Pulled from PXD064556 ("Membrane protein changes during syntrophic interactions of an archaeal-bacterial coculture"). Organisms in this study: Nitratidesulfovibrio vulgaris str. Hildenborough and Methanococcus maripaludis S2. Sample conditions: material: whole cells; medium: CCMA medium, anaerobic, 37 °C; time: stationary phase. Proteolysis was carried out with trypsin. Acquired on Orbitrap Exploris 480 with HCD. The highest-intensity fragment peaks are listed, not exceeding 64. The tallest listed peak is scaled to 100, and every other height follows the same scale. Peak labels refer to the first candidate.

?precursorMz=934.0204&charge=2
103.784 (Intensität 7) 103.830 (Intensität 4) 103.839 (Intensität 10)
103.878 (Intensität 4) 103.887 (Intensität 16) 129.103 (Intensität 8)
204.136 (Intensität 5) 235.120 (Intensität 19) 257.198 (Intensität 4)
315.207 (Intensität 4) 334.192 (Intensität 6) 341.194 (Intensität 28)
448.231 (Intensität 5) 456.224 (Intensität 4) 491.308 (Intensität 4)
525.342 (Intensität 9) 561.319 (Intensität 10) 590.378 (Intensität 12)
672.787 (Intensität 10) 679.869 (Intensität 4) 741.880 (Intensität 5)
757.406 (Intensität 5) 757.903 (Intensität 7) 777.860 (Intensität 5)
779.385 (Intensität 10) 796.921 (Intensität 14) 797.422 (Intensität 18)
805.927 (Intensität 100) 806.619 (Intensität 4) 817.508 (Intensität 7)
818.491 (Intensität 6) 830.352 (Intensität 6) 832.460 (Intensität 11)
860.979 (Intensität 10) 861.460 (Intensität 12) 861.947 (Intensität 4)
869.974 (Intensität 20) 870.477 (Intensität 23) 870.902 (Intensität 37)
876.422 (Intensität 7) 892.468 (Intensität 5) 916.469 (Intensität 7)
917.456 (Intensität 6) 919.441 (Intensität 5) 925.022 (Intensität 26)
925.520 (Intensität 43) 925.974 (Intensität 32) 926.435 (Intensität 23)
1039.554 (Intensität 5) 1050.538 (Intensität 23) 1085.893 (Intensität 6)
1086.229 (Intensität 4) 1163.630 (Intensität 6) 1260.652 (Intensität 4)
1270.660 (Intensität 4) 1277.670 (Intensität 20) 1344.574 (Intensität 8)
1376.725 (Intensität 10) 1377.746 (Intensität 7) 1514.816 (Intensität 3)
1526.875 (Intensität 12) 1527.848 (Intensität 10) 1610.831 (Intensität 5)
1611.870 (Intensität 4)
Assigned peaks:
204.14  y2 +GK
341.19  y3 +H
456.22  y4 +D
779.39  y7 +GH[+15.9949]I
892.47  y8 +I
1050.54  y10 +GT
1163.63  y11 +I
1277.67  y12 +N
1376.73  y13 +V
757.41  y14^2+ +H
1610.83  y15 +P
805.93  y15^2+
869.97  y16^2+ +K
257.20  b2 +KK
491.31  b4 +PH
590.38  b5 +V
817.51  b7 +NI
832.46  b15^2+
860.98  b16^2+ +G
129.10  y1-18
1260.65  y12-17
679.87  y13-18^2+
796.92  y15-18^2+
797.42  y15-17^2+
861.46  y16-17^2+
925.02  precursor-18^2+
925.52  precursor-17^2+
235.12  internal PH
334.19  internal PHV
448.23  internal PHVN
561.32  internal PHVNI
757.90  y14^2+ isotope
870.48  y16^2+ isotope
Candidate: KKPHVNIGTIGH[+15.9949]IDHGK
Reliability: likely
Alternatives: none
Precursor neutral mass: 1866.026 Da